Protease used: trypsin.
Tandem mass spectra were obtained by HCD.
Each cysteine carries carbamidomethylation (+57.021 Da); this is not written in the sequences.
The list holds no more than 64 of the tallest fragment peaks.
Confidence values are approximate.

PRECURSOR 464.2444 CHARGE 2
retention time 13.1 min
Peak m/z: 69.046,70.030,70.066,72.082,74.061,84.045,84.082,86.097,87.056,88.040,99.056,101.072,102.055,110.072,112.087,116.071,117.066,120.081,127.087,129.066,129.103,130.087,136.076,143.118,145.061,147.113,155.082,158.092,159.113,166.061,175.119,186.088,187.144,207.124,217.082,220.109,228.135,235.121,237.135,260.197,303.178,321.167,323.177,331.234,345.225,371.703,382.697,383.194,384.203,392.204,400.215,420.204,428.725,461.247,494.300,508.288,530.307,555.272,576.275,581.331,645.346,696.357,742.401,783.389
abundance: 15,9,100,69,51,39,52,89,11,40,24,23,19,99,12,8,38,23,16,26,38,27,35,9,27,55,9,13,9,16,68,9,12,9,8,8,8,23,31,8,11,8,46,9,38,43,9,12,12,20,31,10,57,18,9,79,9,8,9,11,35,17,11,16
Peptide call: AGGPHYGLR (very high)
Molecular formula: C41H62N14O11
Share of listed intensity explained: 53%
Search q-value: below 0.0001
Precursor neutral mass: 926.474 Da
Residues the ladder does not order: G7-L8
Labelled peaks:
y1 +R 175.12
y3 +GL 345.23
y4 +Y 508.29
y5 +H 645.35
y5²⁺ 323.18
y6 +P 742.40
y6²⁺ 371.70
y7²⁺ +G 400.22
y8²⁺ +G 428.73
b2 +AG 129.07
b3 +G 186.09
b5 +PH 420.20
a2 101.07
a3 158.09
a5 392.20
int GP-CO 127.09
int GP 155.08
int PH-CO 207.12
int PH 235.12
immonium P 70.07
immonium L/I 86.10
immonium H 110.07
immonium R-NH3 112.09
immonium Y 136.08